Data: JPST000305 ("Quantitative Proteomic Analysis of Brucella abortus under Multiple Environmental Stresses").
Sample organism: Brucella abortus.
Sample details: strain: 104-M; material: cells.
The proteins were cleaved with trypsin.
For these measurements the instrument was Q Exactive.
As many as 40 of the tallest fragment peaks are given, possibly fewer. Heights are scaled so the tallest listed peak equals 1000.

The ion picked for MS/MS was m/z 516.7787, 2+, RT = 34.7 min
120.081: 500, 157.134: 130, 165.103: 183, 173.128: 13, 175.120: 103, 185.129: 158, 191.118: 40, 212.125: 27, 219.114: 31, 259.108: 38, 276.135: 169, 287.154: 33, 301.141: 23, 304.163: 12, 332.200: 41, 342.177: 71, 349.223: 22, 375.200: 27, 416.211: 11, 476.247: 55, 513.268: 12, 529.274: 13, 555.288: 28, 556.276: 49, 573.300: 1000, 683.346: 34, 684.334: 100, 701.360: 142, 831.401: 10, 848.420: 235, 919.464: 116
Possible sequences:
#1 LAFQPTAER (confident, 99%)
PTMs: none
Error: +2.8 ppm
Intensity explained: 90%
Bonds covered: 8 of 8
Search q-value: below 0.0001
From protein: GcrA cell cycle regulator (BruAb1_0325, Q57F59)
Protein positions: 168-176
Measured neutral mass: 1031.543 Da
Fragment assignments: 120.08 is immonium F, 157.13 is a2, 175.12 is y1, 185.13 is b2, 191.12 is internal AF-CO, 219.11 is internal AF, 276.14 is internal FQ, 287.15 is y5(2+), 304.16 is y2, 332.20 is b3, 342.18 is y6-H2O(2+), 375.20 is y3, 476.25 is y4, 555.29 is y5-H2O, 556.28 is y5-NH3, 573.30 is y5, 683.35 is y6-H2O, 684.33 is y6-NH3, 701.36 is y6, 831.40 is y7-NH3, 848.42 is y7, 919.46 is y8